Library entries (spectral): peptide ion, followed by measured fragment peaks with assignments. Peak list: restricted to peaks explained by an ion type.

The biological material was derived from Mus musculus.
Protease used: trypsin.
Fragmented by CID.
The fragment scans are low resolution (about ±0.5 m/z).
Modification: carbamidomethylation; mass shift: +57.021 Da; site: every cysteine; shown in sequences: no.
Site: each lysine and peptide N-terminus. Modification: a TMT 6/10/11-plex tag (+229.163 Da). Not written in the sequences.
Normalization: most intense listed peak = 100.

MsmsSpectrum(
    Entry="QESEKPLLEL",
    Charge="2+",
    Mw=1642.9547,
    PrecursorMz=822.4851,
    mass=[330.0, 358.1, 530.7, 584.2, 635.7, 692.3, 703.1, 756.8, 813.0, 941.4, 1060.4, 1157.4, 1286.4],
    int=[5, 8, 19, 6, 32, 59, 12, 100, 14, 11, 17, 9, 6],
    ann=["a1", "b1", "b5^2", "y5", "b7^2", "b8^2", "b4", "b9^2", "precursor-H2O^2", "y6", "b5", "b6 or y8", "y9"]
)
Estimated confidence: 0.99

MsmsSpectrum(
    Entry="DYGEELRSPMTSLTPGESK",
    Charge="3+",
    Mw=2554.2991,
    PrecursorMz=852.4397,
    mass=[463.2, 546.7, 649.1, 694.3, 746.2, 747.2, 798.7, 823.1, 866.7, 905.3, 931.7, 1047.3, 1090.7, 1106.4],
    int=[14, 19, 16, 15, 100, 38, 36, 39, 39, 69, 22, 43, 13, 41],
    ann=["y2", "b7^2", "y4", "b4", "y5", "y5 isotope", "b12^2", "b5", "y14^2", "b14^2", "y15^2", "y8", "b18^2", "y18^2"]
)
Estimated confidence: 0.99